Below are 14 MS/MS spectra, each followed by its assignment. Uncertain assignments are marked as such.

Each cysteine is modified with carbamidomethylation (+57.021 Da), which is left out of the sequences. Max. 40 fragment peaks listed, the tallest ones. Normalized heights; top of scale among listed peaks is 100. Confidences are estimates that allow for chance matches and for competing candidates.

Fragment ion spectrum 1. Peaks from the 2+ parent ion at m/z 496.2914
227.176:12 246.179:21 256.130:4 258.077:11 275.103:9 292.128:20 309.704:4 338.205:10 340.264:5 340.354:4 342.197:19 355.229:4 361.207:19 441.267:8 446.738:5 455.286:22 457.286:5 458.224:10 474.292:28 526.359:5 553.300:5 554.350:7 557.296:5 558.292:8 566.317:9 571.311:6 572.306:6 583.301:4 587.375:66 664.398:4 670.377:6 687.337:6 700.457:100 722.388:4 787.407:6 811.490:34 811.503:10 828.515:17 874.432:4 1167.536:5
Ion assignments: y2 at 246.18 | y3 at 361.21 | y4 at 474.29 | y5 at 587.38 | y6 at 700.46 | y7 at 828.52 | b2 at 292.13 | y7-NH3 at 811.49 | b2-NH3 at 275.10 | internal IL at 227.18 | internal LLDV at 441.27 | internal ILLD at 455.29
Likeliest peptide: YQILLDVK
Estimated confidence: 0.99
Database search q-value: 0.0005
Organism: Homo sapiens

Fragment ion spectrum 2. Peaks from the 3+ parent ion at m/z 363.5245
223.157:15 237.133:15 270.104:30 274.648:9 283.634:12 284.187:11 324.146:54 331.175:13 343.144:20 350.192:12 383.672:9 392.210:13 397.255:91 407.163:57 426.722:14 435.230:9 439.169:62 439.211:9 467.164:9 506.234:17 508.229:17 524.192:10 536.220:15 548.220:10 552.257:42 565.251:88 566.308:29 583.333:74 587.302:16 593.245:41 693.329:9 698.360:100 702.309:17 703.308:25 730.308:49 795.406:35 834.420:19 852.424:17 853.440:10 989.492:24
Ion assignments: y3 at 397.26 | y4 at 583.33 | y5 at 698.36 | y6 at 795.41 | y7 at 852.42 | y7^2 at 426.72 | y8 at 989.49 | b2 at 237.13 | b5 at 506.23 | y4-NH3 at 566.31 | y7-H2O at 834.42 | internal HGPD at 407.16 | internal DWH at 439.17 | internal PDWH at 536.22 | internal DWHL at 552.26
Likeliest peptide: VHGPDWHLK
Estimated confidence: 0.99
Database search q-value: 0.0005
Organism: Rattus norvegicus

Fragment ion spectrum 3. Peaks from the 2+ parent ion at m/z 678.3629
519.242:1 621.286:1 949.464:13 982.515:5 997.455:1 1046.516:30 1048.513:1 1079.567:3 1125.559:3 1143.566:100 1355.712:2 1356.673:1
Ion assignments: y8 at 949.46 | y9 at 1046.52 | y10 at 1143.57 | y9-CH4SO at 982.52 | y10-CH4SO at 1079.57 | y10-H2O at 1125.56 | internal PPPAEE at 621.29
Likeliest peptide: VLPPPAEEM[Oxidation]TKK
Estimated confidence: 0.80
Runners-up: VLPPP[Oxidation]AEEMTKK (0.05)
The fragments leave the site open.

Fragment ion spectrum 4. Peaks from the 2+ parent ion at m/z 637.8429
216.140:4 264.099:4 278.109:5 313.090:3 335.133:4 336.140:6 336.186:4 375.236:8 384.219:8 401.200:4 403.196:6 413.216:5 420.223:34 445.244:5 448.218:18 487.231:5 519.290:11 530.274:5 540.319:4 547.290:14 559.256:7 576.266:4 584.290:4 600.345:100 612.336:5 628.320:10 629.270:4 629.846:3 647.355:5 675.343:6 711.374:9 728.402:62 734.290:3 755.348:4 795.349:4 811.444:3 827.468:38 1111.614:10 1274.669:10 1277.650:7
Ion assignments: y3 at 375.24 | y6 at 600.35 | y7 at 728.40 | y8 at 827.47 | y12 at 1111.61 | b3 at 278.11 | b4 at 335.13 | b5 at 448.22 | b6 at 547.29 | b7 at 675.34 | y7-NH3 at 711.37 | y11-NH3^2 at 519.29 | a5 at 420.22
Likeliest peptide: YGGGLVQPGASLR
Estimated confidence: 0.99
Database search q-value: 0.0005

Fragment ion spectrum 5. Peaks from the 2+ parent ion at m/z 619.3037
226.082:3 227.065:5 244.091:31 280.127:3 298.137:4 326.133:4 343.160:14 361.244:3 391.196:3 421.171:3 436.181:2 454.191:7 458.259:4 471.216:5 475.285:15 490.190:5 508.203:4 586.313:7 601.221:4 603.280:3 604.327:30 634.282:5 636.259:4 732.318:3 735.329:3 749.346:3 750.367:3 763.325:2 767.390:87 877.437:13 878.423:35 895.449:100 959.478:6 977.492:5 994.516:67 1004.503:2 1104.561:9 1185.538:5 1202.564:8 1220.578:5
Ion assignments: y6 at 604.33 | y7 at 767.39 | y10 at 994.52 | b2 at 244.09 | b5 at 471.22 | b6 at 634.28 | b7 at 735.33 | y6-H2O at 586.31 | y7-NH3 at 750.37 | y10-NH3 at 977.49 | b2-H2O at 226.08 | b2-NH3 at 227.07 | b5-NH3 at 454.19 | internal DGGL at 343.16 | internal GGLY at 391.20
Likeliest peptide: QDGGLYTLSLGN
Estimated confidence: 0.75
Runners-up: something unlisted (0.25)

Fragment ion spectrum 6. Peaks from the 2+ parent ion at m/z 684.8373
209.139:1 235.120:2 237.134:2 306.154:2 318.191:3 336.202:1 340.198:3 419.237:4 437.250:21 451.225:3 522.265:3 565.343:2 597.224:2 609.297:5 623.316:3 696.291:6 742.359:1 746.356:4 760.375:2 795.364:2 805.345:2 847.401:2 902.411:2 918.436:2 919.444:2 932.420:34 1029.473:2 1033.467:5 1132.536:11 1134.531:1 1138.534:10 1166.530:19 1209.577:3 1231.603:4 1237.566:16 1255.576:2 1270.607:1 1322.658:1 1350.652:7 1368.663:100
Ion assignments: y3 at 340.20 | y4 at 437.25 | y6 at 609.30 | y7 at 746.36 | y8 at 847.40 | y9 at 918.44 | y10 at 1033.47 | y11 at 1132.54 | y12 at 1231.60 | b2 at 237.13 | b3 at 336.20 | b4 at 451.23 | b5 at 522.27 | b6 at 623.32 | b7 at 760.38 | b9 at 932.42 | b10 at 1029.47 | b11 at 1166.53 | b12 at 1237.57 | y4-H2O at 419.24 | b3-H2O at 318.19 | b7-H2O at 742.36 | a2 at 209.14 | a11 at 1138.53 | a12 at 1209.58 | precursor at 1368.66 | internal PH at 235.12 | internal PHA at 306.15
Likeliest peptide: HVVDATHGDPHAL
Estimated confidence: 0.99
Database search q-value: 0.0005
Organism: Staphylococcus aureus

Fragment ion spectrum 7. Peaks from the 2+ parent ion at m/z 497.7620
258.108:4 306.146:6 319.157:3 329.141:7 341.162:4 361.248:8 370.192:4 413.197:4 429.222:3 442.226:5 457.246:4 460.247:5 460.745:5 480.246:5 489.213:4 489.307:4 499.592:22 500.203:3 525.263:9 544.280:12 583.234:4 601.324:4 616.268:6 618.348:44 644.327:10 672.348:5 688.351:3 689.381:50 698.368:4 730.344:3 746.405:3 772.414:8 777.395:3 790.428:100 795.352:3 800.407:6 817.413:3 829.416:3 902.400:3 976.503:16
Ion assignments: y3 at 361.25 | y4 at 489.31 | y5 at 618.35 | y6 at 689.38 | y7 at 790.43 | b3 at 306.15 | y5-NH3 at 601.32 | y6-NH3 at 672.35 | y7-H2O at 772.41 | y8-H2O^2 at 460.25 | y8-NH3^2 at 460.75 | b6-H2O at 616.27 | b7-NH3 at 730.34 | internal EQ at 258.11
Likeliest peptide: GFTAEQITK
Estimated confidence: 0.99
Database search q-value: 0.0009
Organism: Staphylococcus aureus

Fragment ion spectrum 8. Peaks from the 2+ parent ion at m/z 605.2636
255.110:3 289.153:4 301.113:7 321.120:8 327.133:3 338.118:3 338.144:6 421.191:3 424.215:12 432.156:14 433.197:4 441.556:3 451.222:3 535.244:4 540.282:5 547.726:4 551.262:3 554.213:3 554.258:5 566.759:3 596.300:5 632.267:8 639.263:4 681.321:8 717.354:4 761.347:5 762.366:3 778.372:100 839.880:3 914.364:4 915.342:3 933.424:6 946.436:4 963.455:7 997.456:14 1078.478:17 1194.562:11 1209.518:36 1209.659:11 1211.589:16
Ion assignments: y3 at 424.22 | y5 at 681.32 | y6 at 778.37 | y8 at 963.46 | y9 at 1078.48 | b4 at 432.16 | y4-H2O at 535.24 | y6-NH3 at 761.35 | y8-NH3 at 946.44 | b6-H2O at 639.26 | precursor at 1209.52 | internal N[Deamidated]GQ at 301.11 | internal PQENY at 632.27
Likeliest peptide: MN[Deamidated]GQPQENYK
Estimated confidence: 0.55
Runners-up: something unlisted (0.45)

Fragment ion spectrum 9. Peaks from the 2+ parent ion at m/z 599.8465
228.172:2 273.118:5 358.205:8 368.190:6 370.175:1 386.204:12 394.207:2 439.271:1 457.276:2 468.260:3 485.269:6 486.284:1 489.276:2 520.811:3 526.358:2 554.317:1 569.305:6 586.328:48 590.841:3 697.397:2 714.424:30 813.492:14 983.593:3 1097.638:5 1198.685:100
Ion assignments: y5 at 489.28 | y6 at 586.33 | y7 at 714.42 | y8 at 813.49 | y10 at 983.59 | y11^2 at 520.81 | y12 at 1097.64 | b4 at 273.12 | b5 at 386.20 | b6 at 485.27 | y3-NH3 at 358.21 | y6-NH3 at 569.31 | y7-NH3 at 697.40 | b5-H2O at 368.19 | a6 at 457.28 | precursor-H2O^2 at 590.84 | precursor at 1198.69 | internal VK at 228.17
Likeliest peptide: TGGGLVKPGGSLR
Estimated confidence: 0.99
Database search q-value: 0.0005

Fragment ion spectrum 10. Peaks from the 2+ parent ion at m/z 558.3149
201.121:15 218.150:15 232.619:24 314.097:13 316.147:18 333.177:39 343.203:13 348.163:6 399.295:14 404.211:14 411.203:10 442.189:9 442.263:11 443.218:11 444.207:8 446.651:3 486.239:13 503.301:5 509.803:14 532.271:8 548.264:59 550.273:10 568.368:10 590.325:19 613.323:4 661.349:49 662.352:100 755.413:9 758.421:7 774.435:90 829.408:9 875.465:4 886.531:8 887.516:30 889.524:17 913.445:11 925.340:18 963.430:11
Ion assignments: y2 at 218.15 | y3 at 333.18 | y5 at 548.26 | y6 at 661.35 | y7 at 774.44 | y8 at 887.52 | b5 at 568.37 | y3-NH3 at 316.15 | y4-NH3 at 444.21 | a2 at 201.12 | internal LISQ at 442.26
Likeliest peptide: DILLISQN[Deamidated]AK
Estimated confidence: 0.90
Runners-up: DILLISQ[Deamidated]NAK (0.05)
The fragments leave the site open.
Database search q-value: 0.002

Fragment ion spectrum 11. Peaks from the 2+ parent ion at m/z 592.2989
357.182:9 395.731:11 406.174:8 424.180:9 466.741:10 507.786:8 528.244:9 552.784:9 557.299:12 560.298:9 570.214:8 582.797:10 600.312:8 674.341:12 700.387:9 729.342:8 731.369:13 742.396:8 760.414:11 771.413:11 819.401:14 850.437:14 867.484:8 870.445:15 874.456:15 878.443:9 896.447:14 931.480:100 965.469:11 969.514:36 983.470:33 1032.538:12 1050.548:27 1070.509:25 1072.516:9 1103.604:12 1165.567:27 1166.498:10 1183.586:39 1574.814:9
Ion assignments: y5 at 424.18 | y10 at 896.45 | y11 at 983.47 | y12 at 1070.51 | b6 at 560.30 | b8 at 760.41 | b10 at 874.46 | b11 at 931.48 | y5-H2O at 406.17 | y10-H2O at 878.44 | y11-H2O at 965.47 | b8-H2O at 742.40 | precursor at 1183.59
Likeliest peptide: ISSSKGSLGGGFS
Estimated confidence: 0.99
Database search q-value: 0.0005
Organism: Homo sapiens

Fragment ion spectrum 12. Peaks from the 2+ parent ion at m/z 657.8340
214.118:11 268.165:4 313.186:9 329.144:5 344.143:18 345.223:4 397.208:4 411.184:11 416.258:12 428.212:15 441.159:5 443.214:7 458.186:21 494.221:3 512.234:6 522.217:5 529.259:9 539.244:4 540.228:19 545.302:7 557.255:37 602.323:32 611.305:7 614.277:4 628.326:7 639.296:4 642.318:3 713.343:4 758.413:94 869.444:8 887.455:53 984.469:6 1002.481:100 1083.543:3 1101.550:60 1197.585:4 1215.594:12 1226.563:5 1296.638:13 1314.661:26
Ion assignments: y3 at 345.22 | y4 at 416.26 | y5 at 545.30 | y6 at 602.32 | y8 at 758.41 | y11 at 1101.55 | y12 at 1215.59 | b2 at 214.12 | b5 at 557.26 | b7 at 713.34 | y7-NH3 at 642.32 | y12-H2O at 1197.59 | b5-H2O at 539.24 | b5-NH3 at 540.23 | b6-NH3 at 639.30 | a5 at 529.26 | precursor at 1314.66 | internal DVGG at 329.14 | internal LDD at 344.14 | internal LDDV at 443.21 | internal NLDD at 458.19
Likeliest peptide: VNLDDVGGEALGR
Estimated confidence: 0.75
Runners-up: something unlisted (0.25)

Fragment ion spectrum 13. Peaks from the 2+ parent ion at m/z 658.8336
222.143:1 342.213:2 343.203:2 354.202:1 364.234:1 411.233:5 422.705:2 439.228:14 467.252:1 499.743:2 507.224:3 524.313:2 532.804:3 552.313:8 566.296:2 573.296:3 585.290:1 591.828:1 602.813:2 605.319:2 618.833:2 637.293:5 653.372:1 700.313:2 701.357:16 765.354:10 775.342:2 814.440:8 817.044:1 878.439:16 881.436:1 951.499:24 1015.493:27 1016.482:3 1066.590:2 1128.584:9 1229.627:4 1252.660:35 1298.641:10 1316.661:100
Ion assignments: y5 at 637.29 | y6 at 765.35 | y7 at 878.44 | y8 at 1015.49 | y9 at 1128.58 | y10 at 1229.63 | b4 at 439.23 | b5 at 552.31 | y5-CH4SO at 573.30 | y6-CH4SO at 701.36 | y7-CH4SO at 814.44 | y8-CH4SO at 951.50 | y8-NH3^2 at 499.74 | a4 at 411.23 | precursor at 1316.66 | internal LHL at 364.23
Likeliest peptide: STLHLQM[Oxidation]DSLR
Estimated confidence: 0.75
Runners-up: something unlisted (0.25)

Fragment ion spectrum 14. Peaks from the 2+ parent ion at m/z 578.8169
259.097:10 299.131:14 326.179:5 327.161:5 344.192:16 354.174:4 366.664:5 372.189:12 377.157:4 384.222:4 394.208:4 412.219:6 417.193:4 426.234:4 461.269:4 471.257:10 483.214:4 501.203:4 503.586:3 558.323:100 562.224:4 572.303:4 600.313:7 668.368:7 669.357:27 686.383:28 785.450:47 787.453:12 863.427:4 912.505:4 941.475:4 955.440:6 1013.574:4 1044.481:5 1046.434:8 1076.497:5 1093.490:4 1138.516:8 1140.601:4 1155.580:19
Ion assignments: y5 at 461.27 | y6 at 558.32 | y7 at 686.38 | y8 at 785.45 | b5 at 372.19 | b6 at 471.26 | y7-H2O at 668.37 | y7-NH3 at 669.36 | y8-H2O^2 at 384.22 | b5-H2O at 354.17 | a5 at 344.19 | internal PGGSL at 412.22
Likeliest peptide: SGGGLVQPGGSLK
Estimated confidence: 0.90
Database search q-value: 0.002
Organism: Rattus norvegicus

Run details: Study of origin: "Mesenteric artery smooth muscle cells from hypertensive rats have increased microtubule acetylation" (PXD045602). Derived from Rattus norvegicus. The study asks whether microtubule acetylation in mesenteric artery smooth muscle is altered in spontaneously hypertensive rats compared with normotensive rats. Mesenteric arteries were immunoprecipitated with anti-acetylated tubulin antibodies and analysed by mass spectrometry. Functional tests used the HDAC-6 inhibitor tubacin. Digestion: trypsin. Data were collected on timsTOF Pro. Processing: isotope clusters collapsed and converted to charge 1; other peaks left as measured.